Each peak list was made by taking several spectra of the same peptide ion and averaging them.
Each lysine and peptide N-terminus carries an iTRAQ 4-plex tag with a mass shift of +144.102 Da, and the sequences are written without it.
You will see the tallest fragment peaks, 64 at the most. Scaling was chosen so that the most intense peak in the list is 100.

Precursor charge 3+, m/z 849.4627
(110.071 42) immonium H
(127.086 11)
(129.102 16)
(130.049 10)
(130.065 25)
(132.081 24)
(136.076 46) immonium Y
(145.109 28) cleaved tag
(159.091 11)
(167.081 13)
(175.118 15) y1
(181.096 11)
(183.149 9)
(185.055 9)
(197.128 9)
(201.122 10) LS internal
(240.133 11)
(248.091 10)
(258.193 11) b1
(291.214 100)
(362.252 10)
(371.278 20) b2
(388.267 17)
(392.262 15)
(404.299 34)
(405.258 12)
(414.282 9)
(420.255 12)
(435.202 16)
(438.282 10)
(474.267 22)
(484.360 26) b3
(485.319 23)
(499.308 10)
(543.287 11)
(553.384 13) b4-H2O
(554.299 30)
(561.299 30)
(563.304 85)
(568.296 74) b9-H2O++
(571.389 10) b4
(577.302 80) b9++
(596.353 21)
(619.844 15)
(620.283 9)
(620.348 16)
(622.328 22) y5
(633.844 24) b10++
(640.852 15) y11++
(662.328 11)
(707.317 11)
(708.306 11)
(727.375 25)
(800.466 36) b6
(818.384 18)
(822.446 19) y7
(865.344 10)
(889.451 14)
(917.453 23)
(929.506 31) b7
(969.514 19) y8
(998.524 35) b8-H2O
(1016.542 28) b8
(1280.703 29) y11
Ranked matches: {"LILSNDESHIPTLFSLGNLYR": "near certain, 99%"}
Mods: only the fixed ones
Molecular formula: C113[13C]3H184N29[15N]O34
Monoisotopic mass: 2545.3662 Da
Share of listed intensity explained: 44%
Backbone bonds with an ion: 13 of 20
Order taken from the database: N5-D6, P11-L13, S15-L16, G17-Y20

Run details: Derived from Plasmodium falciparum. For these spectra the fragmentation method was HCD.